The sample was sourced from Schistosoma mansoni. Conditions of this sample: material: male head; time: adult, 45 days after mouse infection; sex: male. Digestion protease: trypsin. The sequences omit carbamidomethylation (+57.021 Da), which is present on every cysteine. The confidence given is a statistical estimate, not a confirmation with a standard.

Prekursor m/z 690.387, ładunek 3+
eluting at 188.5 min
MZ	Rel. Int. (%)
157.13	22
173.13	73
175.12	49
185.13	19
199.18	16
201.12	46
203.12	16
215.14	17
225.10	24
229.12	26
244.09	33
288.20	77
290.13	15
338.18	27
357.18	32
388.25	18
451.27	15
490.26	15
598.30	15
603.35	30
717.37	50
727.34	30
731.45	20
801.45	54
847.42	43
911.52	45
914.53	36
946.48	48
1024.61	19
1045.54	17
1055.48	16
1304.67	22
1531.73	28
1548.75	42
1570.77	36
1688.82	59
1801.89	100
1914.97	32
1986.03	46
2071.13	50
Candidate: KALEILNELVVEDLSDIR (90%)
Explained intensity: 26% | Bond coverage: 8 of 17 | Protein's organism: Schistosoma mansoni
Ion assignments: 175.12 is y1+; 288.20 is y2+; 357.18 is internal LNE; 490.26 is y4+; 603.35 is y5+; 847.42 is y7+; 911.52 is b8+; 946.48 is y8+; 1024.61 is b9+
Likely co-fragmented peptide: SHLIM[Oxidation]EVDNVLGQLDGALK (3+, m/z 690.03): 225.10 is b2+; 338.18 is b3+; 388.25 is y4+; 451.27 is b4+; 598.30 is b5+; 727.34 is b6+; 801.45 is y8+; 914.53 is y9+; 1055.48 is b9+